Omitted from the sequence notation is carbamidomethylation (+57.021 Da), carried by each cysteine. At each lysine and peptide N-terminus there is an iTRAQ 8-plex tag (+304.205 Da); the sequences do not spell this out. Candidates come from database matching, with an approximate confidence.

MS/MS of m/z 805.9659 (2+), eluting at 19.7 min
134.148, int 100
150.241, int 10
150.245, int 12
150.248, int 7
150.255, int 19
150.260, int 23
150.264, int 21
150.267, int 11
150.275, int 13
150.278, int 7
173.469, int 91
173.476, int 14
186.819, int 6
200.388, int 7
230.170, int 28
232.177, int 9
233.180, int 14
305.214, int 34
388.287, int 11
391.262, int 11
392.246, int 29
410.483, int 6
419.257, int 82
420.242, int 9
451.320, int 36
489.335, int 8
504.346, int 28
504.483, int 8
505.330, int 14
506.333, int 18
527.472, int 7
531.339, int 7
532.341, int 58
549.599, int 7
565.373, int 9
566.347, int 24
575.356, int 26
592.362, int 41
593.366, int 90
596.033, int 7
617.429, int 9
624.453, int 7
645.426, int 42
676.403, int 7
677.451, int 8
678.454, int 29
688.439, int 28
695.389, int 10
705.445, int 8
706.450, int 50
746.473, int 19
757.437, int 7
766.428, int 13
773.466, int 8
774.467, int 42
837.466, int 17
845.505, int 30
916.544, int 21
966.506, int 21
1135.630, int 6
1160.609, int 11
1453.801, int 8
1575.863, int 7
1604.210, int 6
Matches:
#1 NLIEAAEDK [0.99]
Monoisotopic mass: 1609.9137 Da | Share of listed intensity explained: 37% | Bonds covered: 8 of 8 | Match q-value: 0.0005 | Protein match: eIF-2-alpha kinase activator GCN1 (GCN1, P33892) | Protein's organism: Saccharomyces cerevisiae | Residues whose order the peaks leave open: none
Matched peaks:
- y1, 451.320
- y2, 566.347
- y3, 695.389
- y4, 766.428
- y5, 837.466
- y6, 966.506
- b1, 419.257
- b2, 532.341
- b3, 645.426
- b4, 774.467
- b5, 845.505
- b6, 916.544
- b8, 1160.609
- b4-NH3, 757.437
- a1, 391.262
- a2, 504.346
- a3, 617.429
- a4, 746.473
- intact tag, 305.214

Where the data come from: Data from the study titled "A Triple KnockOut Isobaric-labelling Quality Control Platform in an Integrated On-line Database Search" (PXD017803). Organism(s): Saccharomyces cerevisiae. Yeast digests labelled with TMTpro following the SL-TMT protocol; analysed on Orbitrap Fusion/Fusion Lumos by real-time search SPS-MS3 or high-resolution MS2. The proteins underwent trypsin digestion. MS2 fragmentation method: HCD.